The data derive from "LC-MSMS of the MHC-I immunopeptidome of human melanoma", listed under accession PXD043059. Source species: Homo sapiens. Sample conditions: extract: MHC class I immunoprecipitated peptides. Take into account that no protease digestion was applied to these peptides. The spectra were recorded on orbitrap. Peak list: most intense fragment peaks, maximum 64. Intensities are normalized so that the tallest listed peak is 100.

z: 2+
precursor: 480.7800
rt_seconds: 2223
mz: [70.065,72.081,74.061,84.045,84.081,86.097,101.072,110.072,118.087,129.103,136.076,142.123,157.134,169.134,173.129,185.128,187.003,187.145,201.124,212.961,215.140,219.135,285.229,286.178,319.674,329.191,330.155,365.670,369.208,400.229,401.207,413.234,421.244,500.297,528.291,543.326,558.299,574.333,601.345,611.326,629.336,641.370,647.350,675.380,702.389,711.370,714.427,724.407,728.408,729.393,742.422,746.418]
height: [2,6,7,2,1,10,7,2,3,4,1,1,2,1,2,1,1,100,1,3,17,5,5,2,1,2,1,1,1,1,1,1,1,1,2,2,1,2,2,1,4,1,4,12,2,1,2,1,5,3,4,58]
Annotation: 118.087 -> y(1); 219.135 -> y(2); 574.333 -> y(5); 675.380 -> y(6); 746.418 -> y(7); 215.140 -> b(2); 286.178 -> b(3); 543.326 -> b(5); 742.422 -> b(7); 201.124 -> y(2)-H2O; 401.207 -> y(4)-NH3; 329.191 -> y(6)-H2O++; 728.408 -> y(7)-H2O; 729.393 -> y(7)-NH3; 724.407 -> b(7)-H2O; 413.234 -> b(8)-H2O++; 74.061 -> a(1); 187.145 -> a(2); 714.427 -> a(7); 157.134 -> LA-CO internal; 185.128 -> LA internal; 400.229 -> ATRA internal; 72.081 -> imm V; 84.045 -> imm Q-NH3; 86.097 -> imm L/I; 101.072 -> imm Q
Best hit: TLATRAQTV
Confidence: 99%
Could also be: none in contention
Mods: none
Precursor error: +5.7 ppm
Backbone bonds with an ion: 6 of 8
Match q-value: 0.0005
Species: Homo sapiens